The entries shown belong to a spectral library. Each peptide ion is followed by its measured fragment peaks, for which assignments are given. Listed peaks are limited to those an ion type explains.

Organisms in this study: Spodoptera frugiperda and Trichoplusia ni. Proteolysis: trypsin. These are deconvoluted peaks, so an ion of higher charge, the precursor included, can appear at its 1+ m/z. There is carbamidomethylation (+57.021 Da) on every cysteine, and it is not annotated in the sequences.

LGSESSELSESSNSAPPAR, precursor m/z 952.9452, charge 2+
304.115 (6) [int. SES], 423.236 (7) [y(4)-NH3+], 440.262 (62) [y(4)+], 511.303 (8) [y(5)+], 712.372 (9) [y(7)+]
799.400 (10) [y(8)+], 886.441 (42) [y(9)+], 997.468 (7) [y(10)-H2O+], 1015.489 (23) [y(10)+], 1102.509 (100) [y(11)+]
1215.591 (50) [y(12)+], 1344.651 (9) [y(13)+], 1431.672 (34) [y(14)+], 1518.683 (13) [y(15)+]
Match probability: 0.99

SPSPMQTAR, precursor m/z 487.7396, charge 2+
157.098 (28) [a(2)+], 185.092 (43) [b(2)+], 272.126 (12) [b(3)+], 352.182 (29) [y(6)++], 444.224 (8) [y(8)++]
475.264 (12) [y(4)+], 606.308 (12) [y(5)+], 703.356 (100) [y(6)+], 790.387 (64) [y(7)+]
Match probability: 0.99

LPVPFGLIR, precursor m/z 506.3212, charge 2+
120.080 (1) [imm(F)], 169.134 (14) [int. PV-CO], 175.119 (2) [y(1)+], 183.150 (9) [a(2)+], 197.129 (12) [int. PV]
211.144 (20) [b(2)+], 310.212 (5) [b(3)+], 458.308 (2) [y(4)+], 605.375 (3) [y(5)+], 702.428 (100) [y(6)+]
801.503 (14) [y(7)+], 898.547 (8) [y(8)+]
Match probability: 0.99